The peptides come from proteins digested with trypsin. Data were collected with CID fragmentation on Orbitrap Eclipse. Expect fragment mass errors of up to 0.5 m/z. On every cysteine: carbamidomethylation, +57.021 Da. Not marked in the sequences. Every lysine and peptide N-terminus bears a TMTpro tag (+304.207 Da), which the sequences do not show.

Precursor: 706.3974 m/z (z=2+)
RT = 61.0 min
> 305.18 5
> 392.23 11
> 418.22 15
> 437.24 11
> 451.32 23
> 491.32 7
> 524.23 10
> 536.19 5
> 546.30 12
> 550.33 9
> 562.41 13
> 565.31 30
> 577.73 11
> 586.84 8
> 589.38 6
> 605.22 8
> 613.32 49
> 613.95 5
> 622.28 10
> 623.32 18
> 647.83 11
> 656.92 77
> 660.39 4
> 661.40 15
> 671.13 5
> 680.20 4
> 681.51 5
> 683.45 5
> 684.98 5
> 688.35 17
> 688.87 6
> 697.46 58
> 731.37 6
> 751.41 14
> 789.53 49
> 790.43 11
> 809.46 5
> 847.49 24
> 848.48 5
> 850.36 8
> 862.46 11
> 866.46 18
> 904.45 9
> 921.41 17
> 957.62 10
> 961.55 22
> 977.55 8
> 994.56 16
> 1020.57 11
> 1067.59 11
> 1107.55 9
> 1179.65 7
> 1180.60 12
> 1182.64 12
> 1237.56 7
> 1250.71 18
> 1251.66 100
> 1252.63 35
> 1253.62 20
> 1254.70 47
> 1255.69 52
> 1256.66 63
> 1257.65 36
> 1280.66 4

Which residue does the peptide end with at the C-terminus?
That is arginine (R).

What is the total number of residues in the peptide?
11 amino acid residues.

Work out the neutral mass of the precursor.
The value is 1410.780 Da, the product of (m/z − 1.00728) and 2.

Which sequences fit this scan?
SVAVGEGYLGR, probability 0.98

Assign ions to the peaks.
697.46 = parent-H2O(2+), 565.31 = y5, 847.49 = b6, 921.41 = y9, 661.40 = b4, 751.41 = y7, 562.41 = b3, 1180.60 = b9, 392.23 = b1, 1067.59 = b8, 1020.57 = y10, 904.45 = b7 or y9-NH3, 850.36 = y8, 1237.56 = b10, 491.32 = b2, 848.48 = b6 isotope